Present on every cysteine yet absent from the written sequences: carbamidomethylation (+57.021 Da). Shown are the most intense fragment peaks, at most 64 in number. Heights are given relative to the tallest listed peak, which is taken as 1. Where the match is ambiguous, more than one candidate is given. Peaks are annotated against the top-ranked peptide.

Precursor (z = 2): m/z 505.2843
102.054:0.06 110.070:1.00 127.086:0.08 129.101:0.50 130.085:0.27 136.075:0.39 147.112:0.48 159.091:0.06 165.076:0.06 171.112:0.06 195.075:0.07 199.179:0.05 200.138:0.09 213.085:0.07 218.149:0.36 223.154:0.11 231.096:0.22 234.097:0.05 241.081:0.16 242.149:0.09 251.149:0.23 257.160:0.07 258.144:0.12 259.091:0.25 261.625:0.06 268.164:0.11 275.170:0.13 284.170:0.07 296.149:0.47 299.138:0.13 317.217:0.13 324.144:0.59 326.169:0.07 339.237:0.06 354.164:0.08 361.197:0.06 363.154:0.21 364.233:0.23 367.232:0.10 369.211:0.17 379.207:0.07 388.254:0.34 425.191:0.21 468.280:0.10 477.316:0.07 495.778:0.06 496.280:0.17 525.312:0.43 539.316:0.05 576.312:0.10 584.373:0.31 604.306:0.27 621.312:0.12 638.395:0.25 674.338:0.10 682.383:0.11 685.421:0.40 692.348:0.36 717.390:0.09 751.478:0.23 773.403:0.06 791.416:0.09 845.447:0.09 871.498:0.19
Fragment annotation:
y1: 147.112
y2: 275.170
y3: 388.254
y4: 525.312
y5: 638.395
y6: 751.478
b2: 259.091
y1-18: 129.101
y1-17: 130.085
y2-18: 257.160
y2-17: 258.144
b2-18: 241.081
b3-18: 354.164
b5-18: 604.306
b6-18: 717.390
b7-18: 845.447
a1: 102.054
a2: 231.096
parent-18^2+: 496.280
int(IIH): 364.233
int(HIQ): 379.207
int(IIHI): 477.316
imm H: 110.070
Match: EEIIHIQK
Chance of being right: 0.99
Next best: none found
Chemical formula: C45H76N12O14 | Calculated mass: 1008.5604 Da | Bonds covered: 6 of 7 | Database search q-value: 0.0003 | Source protein: Pentapeptide repeat protein (Fjoh_2486, A5FH08) | Position in protein: 2-9 | Protein's organism: Flavobacterium johnsoniae | Observed mass: 1008.554 Da
Probable second peptide in the scan: HWTPVAVAK, 2+, precursor 504.78. Ions: y2 218.149, y3 317.217, b2 324.144, b3 425.191, y6 584.373, b5 621.312, y7 685.421, b6 692.348, b7 791.416, y8 871.498

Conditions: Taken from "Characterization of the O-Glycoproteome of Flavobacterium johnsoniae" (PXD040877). The sample analysed here came from Flavobacterium johnsoniae UW101. Recorded for this sample: strain: UW101; material: soluble fraction; extract: SDS-PAGE gel bands, trypsin digest. Proteins were cut into peptides with trypsin. The instrument used was Orbitrap Fusion Lumos.